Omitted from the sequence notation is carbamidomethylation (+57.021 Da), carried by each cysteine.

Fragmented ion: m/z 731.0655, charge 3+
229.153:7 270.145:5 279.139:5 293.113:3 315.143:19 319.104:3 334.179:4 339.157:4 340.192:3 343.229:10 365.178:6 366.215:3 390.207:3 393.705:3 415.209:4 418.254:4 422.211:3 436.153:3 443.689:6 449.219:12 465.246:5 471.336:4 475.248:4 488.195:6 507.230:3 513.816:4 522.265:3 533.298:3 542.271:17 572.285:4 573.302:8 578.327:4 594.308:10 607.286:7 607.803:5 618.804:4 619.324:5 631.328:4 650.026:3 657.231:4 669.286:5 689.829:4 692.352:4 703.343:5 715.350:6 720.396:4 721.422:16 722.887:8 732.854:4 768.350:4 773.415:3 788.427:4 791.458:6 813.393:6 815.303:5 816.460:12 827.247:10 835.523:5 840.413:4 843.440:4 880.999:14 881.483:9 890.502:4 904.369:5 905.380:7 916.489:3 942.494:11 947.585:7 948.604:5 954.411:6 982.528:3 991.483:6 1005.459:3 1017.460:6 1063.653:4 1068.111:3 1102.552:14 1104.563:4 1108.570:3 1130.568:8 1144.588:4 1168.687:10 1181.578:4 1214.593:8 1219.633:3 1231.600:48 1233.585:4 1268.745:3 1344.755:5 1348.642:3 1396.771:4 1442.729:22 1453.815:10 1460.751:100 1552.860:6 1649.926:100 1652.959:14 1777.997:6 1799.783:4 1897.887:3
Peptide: VQWQPVGGATGYILSYKPVK
P(correct): 99%
Other possibilities: none close
Error: -4.1 ppm; Bonds covered: 11 of 19; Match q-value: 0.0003; Protein: Collagen alpha-1(XII) chain (COL12A1, Q99715); Organism: Homo sapiens; Neutral mass: 2190.175 Da; Specificity: one end was not made by the enzyme; Order not shown by the fragments: V1-Q2, G8-A9, T10-Y12, S15-Y16, P18-K20
Peak labels:
y(2)-NH3: 229.153
y(3): 343.229
y(4): 471.336
b(4): 542.271
b(6)-H2O: 720.396
y(6): 721.422
y(16)-H2O²⁺: 816.460
y(17)-NH3²⁺: 880.999
b(17)-NH3²⁺: 916.489
y(8): 947.585
y(18)²⁺: 982.528
y(11): 1268.745
y(13): 1396.771
y(14): 1453.815
y(15): 1552.860
y(16): 1649.926
y(17): 1777.997

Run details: Sample from Homo sapiens. The protease used was trypsin. MS used: timsTOF Pro. Processing: isotope clusters collapsed and converted to charge 1; other peaks left as measured.